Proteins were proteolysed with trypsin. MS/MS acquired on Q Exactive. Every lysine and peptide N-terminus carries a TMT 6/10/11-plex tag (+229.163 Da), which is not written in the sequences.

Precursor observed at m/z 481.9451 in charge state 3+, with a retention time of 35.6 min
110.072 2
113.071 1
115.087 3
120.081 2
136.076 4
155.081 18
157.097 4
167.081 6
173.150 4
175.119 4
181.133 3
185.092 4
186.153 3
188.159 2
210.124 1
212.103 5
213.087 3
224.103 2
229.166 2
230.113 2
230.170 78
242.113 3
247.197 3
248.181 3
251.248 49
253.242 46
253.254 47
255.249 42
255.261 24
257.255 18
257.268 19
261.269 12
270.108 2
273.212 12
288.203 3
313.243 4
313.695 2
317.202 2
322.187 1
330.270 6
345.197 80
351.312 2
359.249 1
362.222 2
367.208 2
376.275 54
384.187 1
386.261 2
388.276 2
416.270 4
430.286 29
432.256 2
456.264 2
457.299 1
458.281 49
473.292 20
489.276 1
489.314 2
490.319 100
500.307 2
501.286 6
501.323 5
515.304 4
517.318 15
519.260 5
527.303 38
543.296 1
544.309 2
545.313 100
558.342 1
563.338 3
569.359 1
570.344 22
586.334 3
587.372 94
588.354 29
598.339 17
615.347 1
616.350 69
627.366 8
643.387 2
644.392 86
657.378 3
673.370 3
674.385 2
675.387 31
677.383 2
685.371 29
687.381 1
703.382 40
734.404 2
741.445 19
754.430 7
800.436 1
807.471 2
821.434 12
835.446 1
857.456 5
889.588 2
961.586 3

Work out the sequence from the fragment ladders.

The neutral mass is 1442.813 Da for the 3+ precursor at m/z 481.9451.

Beginning at water plus a proton (19.018), read the y ions from the C-terminus:
y1 376.275: +357.257 = K(+229.16)
y2 490.319: +114.044 = N
y3 587.372: +97.053 = P
y4 644.392: +57.020 = G
y5 741.445: +97.053 = P
From the end of the y ladder to the whole peptide (MH+): 702.38 = an open gap

The b ladder begins at 1.007 (a proton) and is read from the N-terminus:
b1 345.197: +344.190 = D with the terminal +229.16
b2 458.281: +113.084 = L/I
b3 545.313: +87.032 = S
b4 616.350: +71.037 = A
b5 703.382: +87.032 = S
b6 800.436: +97.054 = P
b7 857.456: +57.020 = G
What is left from the last b ion to MH+ less water: 568.35 = an open gap

The match is DISASPGPNK (calculated mass 1442.813 Da). The ladders do not distinguish L from I.

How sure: secure
Fragment matches:
| m/z | ion |
|---|---|
| 376.275 | y1 |
| 490.319 | y2 |
| 587.372 | y3 |
| 644.392 | y4 |
| 741.445 | y5 |
| 345.197 | b1 |
| 458.281 | b2 |
| 545.313 | b3 |
| 616.350 | b4 |
| 703.382 | b5 |
| 800.436 | b6 |
| 857.456 | b7 |
| 359.249 | y1-NH3 |
| 473.292 | y2-NH3 |
| 569.359 | y3-H2O |
| 570.344 | y3-NH3 |
| 627.366 | y4-NH3 |
| 527.303 | b3-H2O |
| 598.339 | b4-H2O |
| 685.371 | b5-H2O |
| 317.202 | a1 |
| 430.286 | a2 |
| 517.318 | a3 |
| 588.354 | a4 |
| 675.387 | a5 |
| 155.081 | internal PG |
| 157.097 | internal SP-CO |
| 167.081 | internal SP-H2O |
| 185.092 | internal SP |
| 212.103 | internal PN |
| 224.103 | internal SPG-H2O |
| 242.113 | internal SPG |
| 230.170 | tag ion |